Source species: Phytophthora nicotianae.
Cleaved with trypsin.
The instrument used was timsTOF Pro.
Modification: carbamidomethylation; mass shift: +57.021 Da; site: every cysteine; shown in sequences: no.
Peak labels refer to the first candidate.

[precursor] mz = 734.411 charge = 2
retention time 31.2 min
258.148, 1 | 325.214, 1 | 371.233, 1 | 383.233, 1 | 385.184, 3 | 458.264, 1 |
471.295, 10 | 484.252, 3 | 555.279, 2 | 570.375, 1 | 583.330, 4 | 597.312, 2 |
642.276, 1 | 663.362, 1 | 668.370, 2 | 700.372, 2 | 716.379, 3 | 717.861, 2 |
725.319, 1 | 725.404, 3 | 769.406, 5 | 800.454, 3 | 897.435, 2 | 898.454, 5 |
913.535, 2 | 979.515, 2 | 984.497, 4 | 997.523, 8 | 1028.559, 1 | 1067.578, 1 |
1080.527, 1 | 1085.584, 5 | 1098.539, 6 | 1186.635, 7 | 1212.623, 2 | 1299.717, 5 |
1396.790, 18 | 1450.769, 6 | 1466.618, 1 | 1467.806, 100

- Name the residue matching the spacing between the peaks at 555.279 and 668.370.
  The gap comes to 113.091. The residue that fits is leucine or isoleucine (L/I), residue mass 113.084.

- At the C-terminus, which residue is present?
  K, lysine.

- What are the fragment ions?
  b4 = 383.23, y5 = 471.30, b6 = 555.28, b7 = 668.37, precursor-H2O(2+) = 725.40, b8 = 769.41, y8 = 800.45, b9 = 898.45, y9 = 913.54, b10-H2O = 979.52, b10 = 997.52, y10 = 1028.56, y11-H2O = 1067.58, y11 = 1085.58, y12 = 1186.64, y13 = 1299.72, y14 = 1396.79, precursor = 1467.81

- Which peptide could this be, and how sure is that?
  1. APLTGDLTEVPGIGK, probability 99%

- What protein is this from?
  Uncharacterized protein (L917_07672, W2LC37), residues 23 to 37; it is shared, with other genes numbering 2.